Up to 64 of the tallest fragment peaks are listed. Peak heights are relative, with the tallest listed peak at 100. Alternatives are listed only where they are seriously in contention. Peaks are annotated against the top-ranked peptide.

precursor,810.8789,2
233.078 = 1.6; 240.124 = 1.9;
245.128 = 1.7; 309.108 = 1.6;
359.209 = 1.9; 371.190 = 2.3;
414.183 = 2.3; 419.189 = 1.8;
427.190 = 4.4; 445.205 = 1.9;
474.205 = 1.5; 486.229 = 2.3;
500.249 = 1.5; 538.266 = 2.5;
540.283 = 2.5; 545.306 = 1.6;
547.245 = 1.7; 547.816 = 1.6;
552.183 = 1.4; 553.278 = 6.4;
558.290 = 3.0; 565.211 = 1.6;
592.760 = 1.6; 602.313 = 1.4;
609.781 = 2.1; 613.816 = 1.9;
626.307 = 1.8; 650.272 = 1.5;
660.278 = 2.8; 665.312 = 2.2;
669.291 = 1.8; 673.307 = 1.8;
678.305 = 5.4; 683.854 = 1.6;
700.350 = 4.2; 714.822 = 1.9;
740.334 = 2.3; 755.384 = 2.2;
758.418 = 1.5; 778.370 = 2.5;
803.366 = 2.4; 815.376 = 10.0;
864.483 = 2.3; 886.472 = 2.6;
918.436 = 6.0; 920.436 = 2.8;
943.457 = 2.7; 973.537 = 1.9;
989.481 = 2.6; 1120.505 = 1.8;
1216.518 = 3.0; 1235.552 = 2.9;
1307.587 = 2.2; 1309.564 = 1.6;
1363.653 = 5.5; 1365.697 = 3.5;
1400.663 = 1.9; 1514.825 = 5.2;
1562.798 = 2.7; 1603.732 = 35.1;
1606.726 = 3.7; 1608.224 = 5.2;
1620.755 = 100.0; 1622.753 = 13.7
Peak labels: 553.278 (y4); 700.350 (y5); 815.376 (y6); 943.457 (y7); 602.313 (y9^2); 1363.653 (y10); 565.211 (b4); 678.305 (b5); 660.278 (b5-H2O); 1620.755 (p)
Leading candidate: QEC(+57.02)FLKDFFMQK - 0.90
Modifications: carbamidomethylation on C3
Elemental formula: C74H109N17O20S2
Explained intensity: 45%
Taxon: Flavobacterium johnsoniae
Order not fixed by the main ion series: Q1-E2, F9-K12

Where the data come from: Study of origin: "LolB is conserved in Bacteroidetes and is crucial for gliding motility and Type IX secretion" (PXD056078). organism=Flavobacterium johnsoniae. The digestion used trypsin. Analysis was carried out on timsTOF Pro.